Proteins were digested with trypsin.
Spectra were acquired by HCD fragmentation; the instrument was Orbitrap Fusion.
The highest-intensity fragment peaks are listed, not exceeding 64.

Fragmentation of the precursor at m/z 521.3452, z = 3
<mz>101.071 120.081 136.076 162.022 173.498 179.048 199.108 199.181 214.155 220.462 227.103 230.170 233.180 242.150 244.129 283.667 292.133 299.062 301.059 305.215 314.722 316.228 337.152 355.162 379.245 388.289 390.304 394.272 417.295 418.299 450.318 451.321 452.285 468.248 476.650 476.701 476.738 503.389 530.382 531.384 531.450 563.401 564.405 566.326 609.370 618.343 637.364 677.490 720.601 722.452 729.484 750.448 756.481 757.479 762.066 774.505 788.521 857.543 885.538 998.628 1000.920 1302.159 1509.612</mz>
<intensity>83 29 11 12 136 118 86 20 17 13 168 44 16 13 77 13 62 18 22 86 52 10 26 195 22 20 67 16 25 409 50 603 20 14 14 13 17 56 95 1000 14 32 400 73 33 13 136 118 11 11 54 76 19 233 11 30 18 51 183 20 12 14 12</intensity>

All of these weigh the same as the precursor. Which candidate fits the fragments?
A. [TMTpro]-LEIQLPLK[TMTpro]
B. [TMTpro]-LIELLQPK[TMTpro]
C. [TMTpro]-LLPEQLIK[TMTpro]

Option C. A count of matched b and y ions gives 4 for A, 3 for B and 8 for C.

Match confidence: secure
Peak annotations: 451.321 = y1, 564.405 = y2, 677.490 = y3, 418.299 = b1, 531.384 = b2, 757.479 = b4, 885.538 = b5, 998.628 = b6, 788.521 = y4-NH3, 390.304 = a1, 503.389 = a2, 729.484 = a4, 857.543 = a5, 199.108 = int(PE-CO), 214.155 = int(QL-CO), 227.103 = int(PE), 242.150 = int(QL), 337.152 = int(PEQ-H2O), 355.162 = int(PEQ), 468.248 = int(LPEQ), 101.071 = immonium Q, 305.215 = whole tag